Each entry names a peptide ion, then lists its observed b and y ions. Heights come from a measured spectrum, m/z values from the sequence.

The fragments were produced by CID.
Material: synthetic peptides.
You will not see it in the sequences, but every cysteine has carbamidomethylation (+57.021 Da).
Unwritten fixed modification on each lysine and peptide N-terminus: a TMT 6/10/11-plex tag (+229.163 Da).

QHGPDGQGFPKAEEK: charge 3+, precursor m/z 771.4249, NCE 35
	m/z 248.147: 4 (b2^2)
	m/z 317.684: 1 (y3^2)
	m/z 353.203: 1 (y4^2)
	m/z 358.229: 26 (b1)
	m/z 376.276: 25 (y1)
	m/z 382.698: 2 (b5^2)
	m/z 411.209: 2 (b6^2)
	m/z 475.238: 6 (b7^2)
	m/z 495.288: 32 (b2)
	m/z 503.749: 18 (b8^2)
	m/z 505.318: 17 (y2)
	m/z 531.832: 4 (y5^2)
	m/z 552.309: 21 (b3)
	m/z 577.283: 10 (b9^2)
	m/z 580.358: 100 (y6^2)
	m/z 625.809: 4 (b10^2)
	m/z 634.361: 12 (y3)
	m/z 649.362: 6 (b4)
	m/z 653.892: 23 (y7^2)
	m/z 682.403: 33 (y8^2)
	m/z 705.398: 27 (y4)
	m/z 746.432: 12 (y9^2)
	m/z 764.389: 41 (b5)
	m/z 774.943: 27 (y10^2)
	m/z 804.438: 18 (b11^2)
	m/z 821.410: 4 (b6)
	m/z 832.456: 6 (y11^2)
	m/z 839.957: 8 (b12^2)
	m/z 880.983: 39 (y12^2)
	m/z 904.478: 18 (b13^2)
	m/z 909.494: 82 (y13^2)
	m/z 949.469: 10 (b7)
	m/z 969.000: 30 (b14^2)
	m/z 978.023: 72 (y14^2)
	m/z 1006.490: 8 (b8)
	m/z 1062.656: 7 (y5)
	m/z 1153.559: 19 (b9)
	m/z 1159.709: 28 (y6)
	m/z 1250.612: 1 (b10)
	m/z 1306.777: 2 (y7)
	m/z 1363.799: 4 (y8)
	m/z 1548.879: 7 (y10)

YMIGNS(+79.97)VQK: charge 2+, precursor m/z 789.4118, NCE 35
	m/z 376.276: 64 (y1)
	m/z 385.704: 2 (y4^2)
	m/z 393.234: 40 (b1)
	m/z 471.236: 6 (y6^2)
	m/z 504.334: 53 (y2)
	m/z 524.274: 74 (b2)
	m/z 527.778: 2 (y7^2)
	m/z 593.299: 3 (y8^2)
	m/z 603.403: 100 (y3)
	m/z 637.358: 87 (b3)
	m/z 694.380: 62 (b4)
	m/z 770.401: 21 (y4)
	m/z 808.422: 27 (b5)
	m/z 884.444: 8 (y5)
	m/z 941.465: 51 (y6)
	m/z 975.421: 6 (b6)
	m/z 1054.550: 29 (y7)
	m/z 1074.489: 1 (b7)
	m/z 1185.590: 24 (y8)
	m/z 1202.548: 31 (b8)

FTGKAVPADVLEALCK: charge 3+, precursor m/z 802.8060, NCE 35
	m/z 376.276: 6 (y1)
	m/z 377.239: 3 (b1)
	m/z 446.786: 7 (b4^2)
	m/z 478.286: 1 (b2)
	m/z 481.781: 2 (y6^2)
	m/z 482.305: 27 (b5^2)
	m/z 531.839: 51 (b6^2)
	m/z 535.308: 2 (b3)
	m/z 536.306: 26 (y2)
	m/z 580.366: 1 (b7^2)
	m/z 615.884: 6 (b8^2)
	m/z 624.347: 2 (y9^2)
	m/z 649.390: 20 (y3)
	m/z 673.398: 100 (b9^2)
	m/z 720.428: 24 (y4)
	m/z 722.932: 37 (b10^2)
	m/z 779.474: 29 (b11^2)
	m/z 843.995: 48 (b12^2)
	m/z 849.470: 20 (y5)
	m/z 879.514: 47 (b13^2)
	m/z 892.566: 1 (b4)
	m/z 936.056: 19 (b14^2)
	m/z 962.554: 15 (y6)
	m/z 963.603: 9 (b5)
	m/z 965.066: 4 (y14^2)
	m/z 1016.071: 8 (b15^2)
	m/z 1061.623: 23 (y7)
	m/z 1062.671: 23 (b6)
	m/z 1176.650: 3 (y8)
	m/z 1344.740: 24 (y10)
	m/z 1345.788: 14 (b9)
	m/z 1443.808: 1 (y11)
	m/z 1444.856: 1 (b10)

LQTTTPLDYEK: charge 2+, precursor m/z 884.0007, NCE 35
	m/z 343.254: 12 (b1)
	m/z 376.276: 34 (y1)
	m/z 448.750: 1 (y5^2)
	m/z 471.313: 17 (b2)
	m/z 497.276: 2 (y6^2)
	m/z 505.318: 8 (y2)
	m/z 572.361: 14 (b3)
	m/z 598.324: 1 (y8^2)
	m/z 648.848: 1 (y9^2)
	m/z 668.382: 100 (y3)
	m/z 673.408: 21 (b4)
	m/z 712.877: 6 (y10^2)
	m/z 774.456: 37 (b5)
	m/z 783.409: 12 (y4)
	m/z 871.509: 5 (b6)
	m/z 896.493: 1 (y5)
	m/z 984.593: 8 (b7)
	m/z 993.545: 74 (y6)
	m/z 1094.593: 18 (y7)
	m/z 1099.620: 78 (b8)
	m/z 1195.641: 18 (y8)
	m/z 1262.683: 5 (b9)
	m/z 1296.688: 17 (y9)
	m/z 1391.726: 15 (b10)
	m/z 1424.747: 9 (y10)

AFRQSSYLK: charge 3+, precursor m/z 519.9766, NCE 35
	m/z 188.642: 3 (y1^2)
	m/z 301.207: 11 (b1)
	m/z 302.692: 40 (b3^2)
	m/z 366.721: 11 (b4^2)
	m/z 376.276: 91 (y1)
	m/z 410.237: 9 (b5^2)
	m/z 413.747: 6 (y5^2)
	m/z 448.276: 20 (b2)
	m/z 453.753: 23 (b6^2)
	m/z 477.777: 3 (y6^2)
	m/z 489.360: 100 (y2)
	m/z 535.285: 26 (b7^2)
	m/z 555.827: 3 (y7^2)
	m/z 591.827: 31 (b8^2)
	m/z 604.377: 11 (b3)
	m/z 629.361: 23 (y8^2)
	m/z 652.423: 49 (y3)
	m/z 739.455: 26 (y4)
	m/z 826.487: 17 (y5)
	m/z 906.500: 3 (b6)
	m/z 954.546: 11 (y6)
	m/z 1069.563: 6 (b7)
	m/z 1182.647: 6 (b8)

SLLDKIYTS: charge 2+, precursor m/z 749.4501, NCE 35
	m/z 317.202: 12 (b1)
	m/z 430.286: 15 (b2)
	m/z 508.331: 52 (b5^2)
	m/z 543.370: 12 (b3)
	m/z 564.873: 94 (b6^2)
	m/z 591.353: 2 (y8^2)
	m/z 646.405: 89 (b7^2)
	m/z 658.397: 100 (b4)
	m/z 696.929: 62 (b8^2)
	m/z 840.503: 82 (y5)
	m/z 955.530: 17 (y6)
	m/z 1015.655: 3 (b5)
	m/z 1068.614: 13 (y7)
	m/z 1128.739: 3 (b6)
	m/z 1181.698: 9 (y8)

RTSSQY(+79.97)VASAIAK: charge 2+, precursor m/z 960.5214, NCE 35
	m/z 376.276: 100 (y1)
	m/z 386.271: 27 (b1)
	m/z 395.255: 2 (y6^2)
	m/z 444.789: 3 (y7^2)
	m/z 447.313: 78 (y2)
	m/z 487.319: 11 (b2)
	m/z 560.397: 49 (y3)
	m/z 566.304: 14 (y8^2)
	m/z 574.351: 30 (b3)
	m/z 601.792: 12 (b8^2)
	m/z 630.334: 3 (y9^2)
	m/z 631.434: 40 (y4)
	m/z 645.308: 1 (b9^2)
	m/z 661.383: 13 (b4)
	m/z 680.827: 4 (b10^2)
	m/z 717.366: 10 (y11^2)
	m/z 718.466: 49 (y5)
	m/z 737.369: 4 (b11^2)
	m/z 767.889: 2 (y12^2)
	m/z 772.887: 8 (b12^2)
	m/z 789.503: 69 (y6)
	m/z 888.572: 41 (y7)
	m/z 1032.471: 16 (b6)
	m/z 1131.601: 48 (y8)
	m/z 1202.577: 37 (b8)
	m/z 1259.660: 5 (y9)
	m/z 1289.609: 5 (b9)
	m/z 1346.692: 38 (y10)
	m/z 1360.646: 56 (b10)
	m/z 1433.724: 32 (y11)
	m/z 1473.730: 97 (b11)
	m/z 1534.772: 44 (y12)
	m/z 1544.767: 69 (b12)

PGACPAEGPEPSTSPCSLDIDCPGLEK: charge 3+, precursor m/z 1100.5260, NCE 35
	m/z 376.276: 13 (y1)
	m/z 455.282: 6 (b3)
	m/z 466.757: 6 (y6^2)
	m/z 505.318: 10 (y2)
	m/z 524.271: 3 (y7^2)
	m/z 580.813: 1 (y8^2)
	m/z 615.312: 16 (b4)
	m/z 618.402: 3 (y3)
	m/z 638.326: 3 (y9^2)
	m/z 675.424: 3 (y4)
	m/z 694.868: 1 (y10^2)
	m/z 712.365: 3 (b5)
	m/z 738.384: 6 (y11^2)
	m/z 772.477: 48 (y5)
	m/z 783.402: 19 (b6)
	m/z 818.400: 4 (y12^2)
	m/z 866.926: 51 (y13^2)
	m/z 910.442: 26 (y14^2)
	m/z 912.445: 51 (b7)
	m/z 932.507: 20 (y6)
	m/z 960.966: 7 (y15^2)
	m/z 969.466: 23 (b8)
	m/z 1004.482: 17 (y16^2)
	m/z 1047.534: 58 (y7)
	m/z 1053.008: 100 (y17^2)
	m/z 1066.519: 12 (b9)
	m/z 1117.530: 3 (y18^2)
	m/z 1160.618: 13 (y8)
	m/z 1166.056: 7 (y19^2)
	m/z 1194.567: 48 (y20^2)
	m/z 1195.562: 94 (b10)
	m/z 1259.088: 7 (y21^2)
	m/z 1275.645: 29 (y9)
	m/z 1292.614: 4 (b11)
	m/z 1294.607: 4 (y22^2)
	m/z 1343.133: 9 (y23^2)
	m/z 1379.646: 10 (b12)
	m/z 1388.729: 6 (y10)
	m/z 1423.148: 6 (y24^2)
	m/z 1458.667: 1 (y25^2)
	m/z 1475.761: 3 (y11)
	m/z 1480.694: 16 (b13)
	m/z 1487.177: 3 (y26^2)
	m/z 1567.726: 20 (b14)
	m/z 1732.845: 6 (y13)
	m/z 1824.809: 4 (b16)
	m/z 1911.841: 1 (b17)

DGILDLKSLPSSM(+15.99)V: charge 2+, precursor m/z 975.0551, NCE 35
	m/z 345.197: 18 (b1)
	m/z 402.219: 6 (b2)
	m/z 439.186: 1 (y4)
	m/z 515.303: 14 (b3)
	m/z 536.238: 31 (y5)
	m/z 607.381: 16 (b7^2)
	m/z 628.387: 18 (b4)
	m/z 649.323: 4 (y6)
	m/z 650.897: 15 (b8^2)
	m/z 661.365: 2 (y10^2)
	m/z 707.440: 82 (b9^2)
	m/z 717.907: 3 (y11^2)
	m/z 736.355: 3 (y7)
	m/z 743.414: 100 (b5)
	m/z 755.966: 16 (b10^2)
	m/z 799.482: 27 (b11^2)
	m/z 802.960: 4 (y13^2)
	m/z 842.998: 22 (b12^2)
	m/z 856.498: 15 (b6)
	m/z 916.516: 25 (b13^2)
	m/z 1093.612: 8 (y8)
	m/z 1206.697: 44 (y9)
	m/z 1213.756: 20 (b7)
	m/z 1300.788: 8 (b8)
	m/z 1321.724: 9 (y10)
	m/z 1413.872: 54 (b9)
	m/z 1434.807: 7 (y11)
	m/z 1604.913: 15 (y13)
	m/z 1684.989: 2 (b12)

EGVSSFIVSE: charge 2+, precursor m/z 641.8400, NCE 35
	m/z 235.092: 42 (y2)
	m/z 334.161: 21 (y3)
	m/z 359.213: 1 (b1)
	m/z 416.234: 3 (b2)
	m/z 447.245: 9 (y4)
	m/z 515.303: 10 (b3)
	m/z 594.313: 8 (y5)
	m/z 602.335: 8 (b4)
	m/z 681.345: 3 (y6)
	m/z 689.367: 5 (b5)
	m/z 768.377: 6 (y7)
	m/z 836.435: 15 (b6)
	m/z 924.467: 1 (y9)
	m/z 949.519: 54 (b7)
	m/z 1048.588: 100 (b8)
	m/z 1135.620: 6 (b9)